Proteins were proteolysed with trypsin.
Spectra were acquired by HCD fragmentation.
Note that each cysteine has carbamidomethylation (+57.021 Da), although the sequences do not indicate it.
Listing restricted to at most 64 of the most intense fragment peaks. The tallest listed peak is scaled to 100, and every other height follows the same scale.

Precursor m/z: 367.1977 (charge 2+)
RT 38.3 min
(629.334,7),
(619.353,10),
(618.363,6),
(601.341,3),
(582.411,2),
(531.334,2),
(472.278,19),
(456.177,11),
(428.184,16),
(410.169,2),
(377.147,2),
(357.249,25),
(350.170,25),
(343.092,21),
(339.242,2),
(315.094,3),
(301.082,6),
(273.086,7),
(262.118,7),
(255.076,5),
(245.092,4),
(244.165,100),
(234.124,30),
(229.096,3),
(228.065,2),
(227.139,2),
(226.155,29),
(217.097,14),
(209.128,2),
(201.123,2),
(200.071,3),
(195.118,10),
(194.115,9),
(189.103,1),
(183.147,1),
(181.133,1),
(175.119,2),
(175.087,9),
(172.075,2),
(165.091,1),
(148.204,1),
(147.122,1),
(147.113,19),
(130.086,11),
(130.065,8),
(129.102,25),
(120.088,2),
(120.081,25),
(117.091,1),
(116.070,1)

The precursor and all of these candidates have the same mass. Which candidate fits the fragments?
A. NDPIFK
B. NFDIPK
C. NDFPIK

Answer: B, NFDIPK. b and y ion matches: 2 for A, 6 for B and 4 for C.

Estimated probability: 0.98
Assignments: 147.11 [y1], 244.17 [y2], 357.25 [y3], 472.28 [y4], 262.12 [b2], 377.15 [b3], 129.10 [y1-H2O], 130.09 [y1-NH3], 226.16 [y2-H2O], 227.14 [y2-NH3], 245.09 [b2-NH3], 234.12 [a2], 120.08 [F immonium]